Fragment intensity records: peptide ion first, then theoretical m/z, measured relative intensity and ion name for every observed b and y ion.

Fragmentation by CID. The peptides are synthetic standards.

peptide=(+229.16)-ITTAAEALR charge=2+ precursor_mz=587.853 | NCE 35
175.119 [15%] (y1)
244.645 [2%] (y4²⁺)
288.203 [7%] (y2)
315.682 [20%] (y6²⁺)
343.254 [32%] (b1)
359.240 [52%] (y3)
416.730 [4%] (y8²⁺)
444.302 [18%] (b2)
488.283 [7%] (y4)
545.350 [17%] (b3)
559.320 [29%] (y5)
616.387 [36%] (b4)
630.357 [12%] (y6)
687.424 [39%] (b5)
731.405 [28%] (y7)
816.466 [98%] (b6)
832.452 [100%] (y8)
887.504 [71%] (b7)
1000.588 [29%] (b8)

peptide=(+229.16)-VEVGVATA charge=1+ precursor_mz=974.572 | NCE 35
329.239 [8%] (b1)
458.281 [37%] (b2)
557.350 [33%] (b3)
614.371 [52%] (b4)
646.341 [1%] (y7)
713.440 [100%] (b5)
784.477 [98%] (b6)
885.524 [58%] (b7)

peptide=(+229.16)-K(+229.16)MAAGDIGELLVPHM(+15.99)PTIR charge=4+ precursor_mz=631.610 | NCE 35
385.703 [6%] (y6²⁺)
395.257 [1%] (b3²⁺)
430.775 [1%] (b4²⁺)
434.229 [39%] (y7²⁺)
483.763 [5%] (y8²⁺)
486.303 [9%] (y4)
516.799 [12%] (b6²⁺)
540.305 [1%] (y9²⁺)
573.341 [9%] (b7²⁺)
578.978 [2%] (y16³⁺)
587.428 [2%] (b1)
596.847 [6%] (y10²⁺)
601.852 [8%] (b8²⁺)
633.339 [1%] (y5)
646.338 [2%] (y18³⁺)
666.373 [72%] (b9²⁺)
680.046 [5%] (b15³⁺)
722.915 [100%] (b10²⁺)
746.079 [1%] (b17³⁺)
746.421 [2%] (y13²⁺)
770.398 [4%] (y6)
779.457 [83%] (b11²⁺)
783.774 [2%] (b18³⁺)
789.506 [1%] (b3)
803.935 [14%] (y14²⁺)
828.992 [39%] (b12²⁺)
832.445 [1%] (y15²⁺)
867.451 [52%] (y7)
966.519 [3%] (y8)

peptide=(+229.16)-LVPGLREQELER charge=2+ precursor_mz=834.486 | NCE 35
343.254 [25%] (b1)
402.198 [2%] (y6²⁺)
417.246 [22%] (y3)
433.295 [2%] (b6²⁺)
442.323 [40%] (b2)
480.249 [1%] (y7²⁺)
497.816 [2%] (b7²⁺)
539.375 [3%] (b3)
546.288 [3%] (y4)
561.845 [3%] (b8²⁺)
596.397 [4%] (b4)
613.828 [13%] (y10²⁺)
626.367 [9%] (b9²⁺)
663.362 [6%] (y11²⁺)
674.347 [18%] (y5)
682.909 [5%] (b10²⁺)
709.481 [3%] (b5)
747.430 [48%] (b11²⁺)
803.389 [100%] (y6)
865.582 [8%] (b6)
959.490 [2%] (y7)
994.625 [14%] (b7)
1072.575 [2%] (y8)
1122.683 [4%] (b8)
1129.596 [1%] (y9)
1226.649 [10%] (y10)
1251.726 [25%] (b9)
1325.717 [4%] (y11)
1364.810 [4%] (b10)
1493.853 [43%] (b11)

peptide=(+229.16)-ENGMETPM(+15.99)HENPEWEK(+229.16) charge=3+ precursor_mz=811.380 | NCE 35
359.213 [1%] (b1)
376.276 [6%] (y1)
459.250 [1%] (y5²⁺)
473.256 [1%] (b2)
505.318 [5%] (y2)
530.277 [1%] (b3)
636.781 [4%] (b9²⁺)
649.322 [6%] (y8²⁺)
661.318 [1%] (b4)
691.398 [8%] (y3)
701.302 [11%] (b10²⁺)
758.324 [18%] (b11²⁺)
771.366 [8%] (y10²⁺)
790.360 [100%] (b5)
820.440 [2%] (y4)
821.890 [2%] (y11²⁺)
871.372 [6%] (b13²⁺)
891.408 [8%] (b6)
917.493 [24%] (y5)
964.411 [3%] (b14²⁺)
1028.932 [4%] (b15²⁺)
1031.536 [12%] (y6)
1037.464 [1%] (y15²⁺)
1135.496 [3%] (b8)
1160.578 [4%] (y7)

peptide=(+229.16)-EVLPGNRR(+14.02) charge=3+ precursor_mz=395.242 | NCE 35
173.121 [4%] (y2²⁺)
189.135 [32%] (y1)
230.143 [10%] (y3²⁺)
258.654 [4%] (y4²⁺)
307.180 [61%] (y5²⁺)
345.236 [5%] (y2)
359.213 [34%] (b1)
363.722 [21%] (y6²⁺)
413.256 [43%] (y7²⁺)
458.281 [100%] (b2)
459.279 [32%] (y3)
498.295 [39%] (b7²⁺)
516.300 [20%] (y4)
571.365 [78%] (b3)
613.353 [16%] (y5)
725.440 [2%] (b5)
726.437 [1%] (y6)
839.482 [3%] (b6)

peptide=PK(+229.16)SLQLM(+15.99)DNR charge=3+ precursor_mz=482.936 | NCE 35
175.119 [17%] (y1)
228.163 [6%] (b2²⁺)
271.679 [56%] (b3²⁺)
289.162 [78%] (y2)
328.221 [22%] (b4²⁺)
332.658 [11%] (y5²⁺)
392.250 [44%] (b5²⁺)
396.687 [11%] (y6²⁺)
404.189 [17%] (y3)
448.792 [28%] (b6²⁺)
453.229 [33%] (y7²⁺)
455.318 [89%] (b2)
496.745 [11%] (y8²⁺)
522.310 [11%] (b7²⁺)
542.350 [39%] (b3)
551.224 [39%] (y4)
579.823 [100%] (b8²⁺)
636.845 [61%] (b9²⁺)
655.434 [17%] (b4)
664.308 [61%] (y5)
675.374 [17%] (y9²⁺)
783.493 [11%] (b5)
792.367 [56%] (y6)

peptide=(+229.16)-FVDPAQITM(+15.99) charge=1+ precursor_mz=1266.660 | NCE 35
377.239 [3%] (b1)
476.307 [7%] (b2)
591.334 [100%] (b3)
676.333 [11%] (y6)
688.387 [1%] (b4)
759.424 [11%] (b5)
791.360 [2%] (y7)
887.482 [41%] (b6)
890.429 [1%] (y8)
1000.567 [55%] (b7)
1101.614 [30%] (b8)